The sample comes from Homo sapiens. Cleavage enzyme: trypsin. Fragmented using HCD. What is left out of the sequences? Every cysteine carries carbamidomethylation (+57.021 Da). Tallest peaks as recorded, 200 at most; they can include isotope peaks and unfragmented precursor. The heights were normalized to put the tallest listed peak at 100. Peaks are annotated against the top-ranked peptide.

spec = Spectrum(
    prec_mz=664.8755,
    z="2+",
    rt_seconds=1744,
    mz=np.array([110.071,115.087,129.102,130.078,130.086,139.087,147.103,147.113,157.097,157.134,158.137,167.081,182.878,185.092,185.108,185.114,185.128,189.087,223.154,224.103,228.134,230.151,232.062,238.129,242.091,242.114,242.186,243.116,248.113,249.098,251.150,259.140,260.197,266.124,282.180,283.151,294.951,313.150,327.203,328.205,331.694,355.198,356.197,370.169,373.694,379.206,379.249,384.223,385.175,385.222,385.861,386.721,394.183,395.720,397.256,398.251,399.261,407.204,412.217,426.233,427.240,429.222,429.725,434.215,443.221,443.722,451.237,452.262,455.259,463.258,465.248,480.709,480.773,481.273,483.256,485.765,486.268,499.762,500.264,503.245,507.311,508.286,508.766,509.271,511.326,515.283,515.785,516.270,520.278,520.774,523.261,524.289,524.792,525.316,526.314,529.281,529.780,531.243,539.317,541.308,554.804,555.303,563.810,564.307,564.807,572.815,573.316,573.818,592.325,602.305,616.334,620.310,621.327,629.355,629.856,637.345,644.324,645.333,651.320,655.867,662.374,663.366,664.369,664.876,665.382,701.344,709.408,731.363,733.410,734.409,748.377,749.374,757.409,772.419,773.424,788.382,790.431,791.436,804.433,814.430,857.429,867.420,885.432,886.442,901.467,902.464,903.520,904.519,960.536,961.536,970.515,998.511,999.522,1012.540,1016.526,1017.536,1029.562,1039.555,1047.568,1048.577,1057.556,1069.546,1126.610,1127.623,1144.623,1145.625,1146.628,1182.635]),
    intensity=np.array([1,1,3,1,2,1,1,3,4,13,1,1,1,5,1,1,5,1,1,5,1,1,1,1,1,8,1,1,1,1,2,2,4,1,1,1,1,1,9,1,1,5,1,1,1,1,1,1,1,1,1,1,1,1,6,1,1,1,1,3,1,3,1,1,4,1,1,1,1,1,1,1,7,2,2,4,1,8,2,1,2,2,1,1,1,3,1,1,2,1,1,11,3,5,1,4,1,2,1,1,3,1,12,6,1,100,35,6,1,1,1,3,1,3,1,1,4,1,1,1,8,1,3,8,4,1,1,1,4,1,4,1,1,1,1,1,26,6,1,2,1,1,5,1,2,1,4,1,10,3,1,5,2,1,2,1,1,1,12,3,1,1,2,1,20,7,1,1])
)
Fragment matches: y1 +K (147.11); y2 +L (260.20); y3 +H (397.26); y4 +Q (525.32); y5 +H (662.37); y6 +A (733.41); y7 +G (790.43); y7(2+) (395.72); y8 +I (903.52); y8(2+) (452.26); y9 +G (960.54); y9(2+) (480.77); y10 +S (1047.57); y10(2+) (524.29); y11 +P (1144.62); y11(2+) (572.82); y12(2+) +L (629.36); b2 +AL (185.13); b3 +P (282.18); b5 +SG (426.23); b6 +I (539.32); b9 +GAH (804.43); b11 +QH (1069.55); b12 +L (1182.64); y1-H2O (129.10); y1-NH3 (130.09); y2-H2O (242.19); y4-NH3 (508.29); y10-H2O (1029.56); y10-H2O(2+) (515.28); y11-H2O (1126.61); y11-H2O(2+) (563.81); a2 (157.13); a6 (511.33); precursor-H2O(2+) (655.87); precursor(2+) (664.88); internal PS-CO (157.10); internal PS-H2O (167.08); internal PS (185.09); internal HL-CO (223.15); internal PSG-H2O (224.10); internal GIG (228.13); internal HQ-CO (238.13); internal PSG (242.11); internal HL (251.15); internal HQ (266.12); internal LPSG (355.20); internal QHL (379.21); internal GAHQ (394.18); internal PSGIG (412.22); internal PSGIGA (483.26); internal HQHL (516.27); imm. H (110.07); a2 isotope (158.14); internal PSG isotope (243.12); b5 isotope (427.24); y9(2+) isotope (481.27); y10-H2O(2+) isotope (515.79); y10(2+) isotope (524.79); y4 isotope (526.31); y11-H2O(2+) isotope (564.31); y11-H2O(2+) 2nd isotope (564.81); y11(2+) isotope (573.32); y11(2+) 2nd isotope (573.82); y12(2+) isotope (629.86); precursor(2+) isotope (665.38); y6 isotope (734.41); y7 isotope (791.44); y8 isotope (904.52); y9 isotope (961.54); y10 isotope (1048.58); y11 isotope (1145.63); y11 2nd isotope (1146.63)
Suggested sequence: ALPSGIGAHQHLK
Confidence: almost certain
Mods: none
Formula: C59H97N19O16
Calculated monoisotopic mass: 1327.7361 Da
Precursor error: +0.3 ppm
Explained intensity: 78%
Backbone bonds with an ion: 12 of 12
Organism: Homo sapiens